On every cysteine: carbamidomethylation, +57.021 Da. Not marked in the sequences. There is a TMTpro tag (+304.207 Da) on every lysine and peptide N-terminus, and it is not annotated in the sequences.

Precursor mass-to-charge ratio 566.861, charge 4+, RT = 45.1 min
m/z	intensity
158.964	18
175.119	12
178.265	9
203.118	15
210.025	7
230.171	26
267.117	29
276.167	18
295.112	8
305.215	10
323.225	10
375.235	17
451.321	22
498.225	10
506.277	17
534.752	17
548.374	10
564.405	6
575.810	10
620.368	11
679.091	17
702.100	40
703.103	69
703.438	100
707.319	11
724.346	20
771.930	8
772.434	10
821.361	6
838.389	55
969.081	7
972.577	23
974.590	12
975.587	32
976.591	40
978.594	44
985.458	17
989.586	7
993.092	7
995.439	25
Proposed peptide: MKELEAAKK [good, 90%]
Modifications: only the fixed ones | Chemical formula: C77[13C]28H182N16[15N]8O26S | Explained intensity: 5% | Cleavages seen: 2 of 8 | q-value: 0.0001 | Precursor neutral mass: 2263.415 Da
Ions assigned: {"451.32": "y1", "620.37": "b5^2", "305.22": "intact tag"}

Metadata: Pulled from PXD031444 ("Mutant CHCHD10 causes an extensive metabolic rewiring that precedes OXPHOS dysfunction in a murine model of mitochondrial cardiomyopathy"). The biological material was derived from Mus musculus. Recorded for this sample: material: heart. Proteins were subjected to digestion with trypsin. Instrument used: Orbitrap Fusion Lumos. Fragmentation used: HCD.